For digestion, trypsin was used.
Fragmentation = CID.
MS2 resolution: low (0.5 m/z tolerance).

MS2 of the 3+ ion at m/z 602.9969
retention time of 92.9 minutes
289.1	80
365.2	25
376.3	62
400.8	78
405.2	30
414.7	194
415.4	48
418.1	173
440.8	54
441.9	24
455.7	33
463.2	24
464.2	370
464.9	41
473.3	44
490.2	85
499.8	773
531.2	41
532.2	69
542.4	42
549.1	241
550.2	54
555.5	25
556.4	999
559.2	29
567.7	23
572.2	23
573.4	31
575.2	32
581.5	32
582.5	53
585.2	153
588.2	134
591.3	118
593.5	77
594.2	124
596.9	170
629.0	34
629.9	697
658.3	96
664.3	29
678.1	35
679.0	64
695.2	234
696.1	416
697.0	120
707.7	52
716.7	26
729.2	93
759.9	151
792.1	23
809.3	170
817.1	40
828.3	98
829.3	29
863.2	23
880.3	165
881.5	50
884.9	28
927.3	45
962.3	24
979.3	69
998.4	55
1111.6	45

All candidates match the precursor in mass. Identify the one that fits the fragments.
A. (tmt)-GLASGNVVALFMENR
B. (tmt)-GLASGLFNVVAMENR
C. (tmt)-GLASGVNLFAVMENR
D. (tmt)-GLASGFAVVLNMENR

Pick A, (tmt)-GLASGNVVALFMENR. How many b and y ions does each candidate match? 16 for A, 4 for B, 7 for C and 4 for D.

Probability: 99%
Fragment matches: 289.1: y2, 414.7: b7++, 418.1: y3, 440.8: y7++, 464.2: b8++, 490.2: y8++, 499.8: b9++, 549.1: y4, 550.2: y4 M+1, 556.4: b10++, 588.2: y10-NH3++ or y10-H2O++, 629.9: b11++, 695.2: b12++ or y13-H2O++, 696.1: y5, 697.0: y5 M+1, 729.2: b6, 759.9: b13++, 809.3: y6, 828.3: b7, 829.3: b7 M+1, 880.3: y7, 998.4: b9, 1111.6: b10